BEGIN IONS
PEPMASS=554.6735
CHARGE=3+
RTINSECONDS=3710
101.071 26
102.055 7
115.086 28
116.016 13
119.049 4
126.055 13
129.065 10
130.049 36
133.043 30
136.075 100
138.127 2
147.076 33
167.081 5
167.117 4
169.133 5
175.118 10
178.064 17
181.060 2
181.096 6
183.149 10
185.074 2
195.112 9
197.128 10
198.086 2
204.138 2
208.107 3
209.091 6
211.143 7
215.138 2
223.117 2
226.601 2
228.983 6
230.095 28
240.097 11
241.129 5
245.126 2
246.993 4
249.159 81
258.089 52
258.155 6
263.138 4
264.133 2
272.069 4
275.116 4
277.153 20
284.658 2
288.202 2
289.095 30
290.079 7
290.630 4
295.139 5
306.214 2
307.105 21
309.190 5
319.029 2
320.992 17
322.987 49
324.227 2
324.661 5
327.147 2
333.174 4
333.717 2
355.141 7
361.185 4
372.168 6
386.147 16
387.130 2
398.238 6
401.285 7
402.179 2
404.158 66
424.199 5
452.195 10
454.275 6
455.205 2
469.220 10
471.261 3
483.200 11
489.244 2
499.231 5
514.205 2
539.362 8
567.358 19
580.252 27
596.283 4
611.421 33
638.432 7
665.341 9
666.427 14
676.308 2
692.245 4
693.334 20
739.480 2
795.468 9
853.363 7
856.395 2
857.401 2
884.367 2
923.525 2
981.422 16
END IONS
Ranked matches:
- TRPVIVEQQPIIIR | 0.90
Elemental formula: C75H132N22O20
Share of listed intensity explained: 15%
Backbone bonds with an ion: 10 of 13
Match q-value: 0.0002
Measured neutral mass: 1660.999 Da
Order not fixed by the main ion series: T1-R2, P3-V4, P10-I11
Peak labels: 175.118 = y1, 288.202 = y2, 401.285 = y3, 611.421 = y5, 306.214 = y5²⁺, 739.480 = y6, 258.155 = b2, 454.275 = b4, 567.358 = b5, 666.427 = b6, 333.717 = b6²⁺, 795.468 = b7, 398.238 = b7²⁺, 923.525 = b8, 241.129 = b2-NH3, 539.362 = a5, 638.432 = a6, 101.071 = immonium Q, 102.055 = immonium E

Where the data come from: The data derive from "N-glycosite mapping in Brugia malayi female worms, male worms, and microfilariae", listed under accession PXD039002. The sample was sourced from Brugia malayi. Sample conditions: material: whole worms; time: adult female; treatment: PNGase F deglycosylation in 18O water; extract: total tryptic peptides (no enrichment). Digest: trypsin. Mass spectrometer: Q Exactive. Fragmentation method: HCD.